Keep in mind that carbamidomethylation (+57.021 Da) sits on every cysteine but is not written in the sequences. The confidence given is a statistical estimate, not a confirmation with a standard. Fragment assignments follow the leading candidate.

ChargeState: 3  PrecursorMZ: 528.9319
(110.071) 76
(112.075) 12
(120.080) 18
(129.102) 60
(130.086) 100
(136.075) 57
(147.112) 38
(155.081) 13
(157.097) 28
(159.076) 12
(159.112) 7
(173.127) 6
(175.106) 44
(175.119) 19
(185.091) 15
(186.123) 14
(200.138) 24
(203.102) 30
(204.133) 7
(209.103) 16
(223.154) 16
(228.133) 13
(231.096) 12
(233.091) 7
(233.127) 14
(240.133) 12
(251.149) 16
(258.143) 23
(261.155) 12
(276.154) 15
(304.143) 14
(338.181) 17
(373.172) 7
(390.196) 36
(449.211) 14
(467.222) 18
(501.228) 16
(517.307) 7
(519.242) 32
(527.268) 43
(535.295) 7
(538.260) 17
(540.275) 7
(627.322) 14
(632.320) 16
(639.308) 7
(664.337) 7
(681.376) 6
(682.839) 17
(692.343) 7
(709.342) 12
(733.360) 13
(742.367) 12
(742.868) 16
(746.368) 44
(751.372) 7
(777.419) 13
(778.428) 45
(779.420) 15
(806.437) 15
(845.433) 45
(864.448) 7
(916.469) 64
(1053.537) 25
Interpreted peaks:
mz,ion
130.086,y1-17
110.071,immonium H
916.469,y8
129.102,y1-18
845.433,y7
746.368,y6
175.106,a2
527.268,y9^2+
147.112,y1
390.196,y3
519.242,y4
203.102,b2
1053.537,y9
200.138,int NI-28
258.143,y2-18
467.222,int ESLH
682.839,y12-18^2+
338.181,int SLH
223.154,int LH-28
632.320,y5
742.868,y13^2+ isotope
209.103,int HA
251.149,int LH
501.228,y4-18
185.091,b2-18
276.154,y2
627.322,y11^2+
733.360,y13-18^2+
228.133,int NI
742.367,y13^2+
231.096,int TE
373.172,y3-17
Top hit: TTESLHAVNIENEK
ID confidence: 0.99
PTMs: none; Elemental formula: C66H109N19O26; Mass error: -3.3 ppm; Matched intensity: 68%; Backbone bonds with an ion: 12 of 13; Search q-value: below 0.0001; Organism: Mytilus edulis; Neutral mass: 1583.774 Da

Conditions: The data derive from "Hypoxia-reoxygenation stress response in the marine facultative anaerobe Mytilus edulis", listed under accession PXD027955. Taxonomy: Mytilus edulis. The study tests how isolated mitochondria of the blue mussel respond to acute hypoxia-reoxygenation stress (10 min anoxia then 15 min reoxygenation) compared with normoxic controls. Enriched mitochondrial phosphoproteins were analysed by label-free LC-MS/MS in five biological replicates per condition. Experimental condition: material: digestive gland mitochondria; extract: phosphoprotein enrichment; treatment: normoxic control. Proteins were proteolysed with trypsin. Instrument: Q Exactive.